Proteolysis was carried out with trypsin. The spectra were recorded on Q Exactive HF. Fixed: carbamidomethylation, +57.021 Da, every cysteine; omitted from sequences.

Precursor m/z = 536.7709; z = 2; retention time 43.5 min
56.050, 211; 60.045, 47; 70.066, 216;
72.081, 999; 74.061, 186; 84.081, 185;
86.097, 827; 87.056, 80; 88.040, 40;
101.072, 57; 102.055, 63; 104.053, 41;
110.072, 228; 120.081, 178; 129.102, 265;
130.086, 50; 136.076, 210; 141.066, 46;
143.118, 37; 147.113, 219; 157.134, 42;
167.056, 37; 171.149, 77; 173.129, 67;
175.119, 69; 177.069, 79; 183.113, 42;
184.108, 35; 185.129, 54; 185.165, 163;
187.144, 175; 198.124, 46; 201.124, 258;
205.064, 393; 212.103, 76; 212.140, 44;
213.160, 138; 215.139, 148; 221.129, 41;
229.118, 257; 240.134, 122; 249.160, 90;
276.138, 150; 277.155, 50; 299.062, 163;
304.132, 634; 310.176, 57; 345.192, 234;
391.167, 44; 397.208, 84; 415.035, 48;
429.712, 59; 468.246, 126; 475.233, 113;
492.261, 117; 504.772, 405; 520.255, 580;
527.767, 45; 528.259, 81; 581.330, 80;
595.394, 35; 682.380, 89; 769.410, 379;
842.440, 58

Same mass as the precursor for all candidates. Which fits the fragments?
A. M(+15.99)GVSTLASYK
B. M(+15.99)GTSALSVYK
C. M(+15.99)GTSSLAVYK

A fits best. Matched fragment ions of the b and y series: 10 for A, 3 for B and 3 for C.

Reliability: high
Fragment assignments: immonium S at 60.045 | immonium V at 72.081 | immonium T at 74.061 | immonium K-NH3 at 84.081 | immonium L/I at 86.097 | immonium M at 104.053 | y1-H2O at 129.102 | y1-NH3 at 130.086 | immonium Y at 136.076 | b2-CH4SO at 141.066 | y1 at 147.113 | LA-CO internal at 157.134 | a2 at 177.069 | LA internal at 185.129 | TL-CO internal at 187.144 | b2 at 205.064 | TL internal at 215.139 | b3-CH4SO at 240.134 | a3 at 276.138 | b3 at 304.132 | y2 at 310.176 | b4 at 391.167 | y3 at 397.208 | y4 at 468.246 | parent-CH4SO++ at 504.772 | parent-H2O++ at 527.767 | parent-NH3++ at 528.259 | y5 at 581.330 | y6 at 682.380 | y7 at 769.410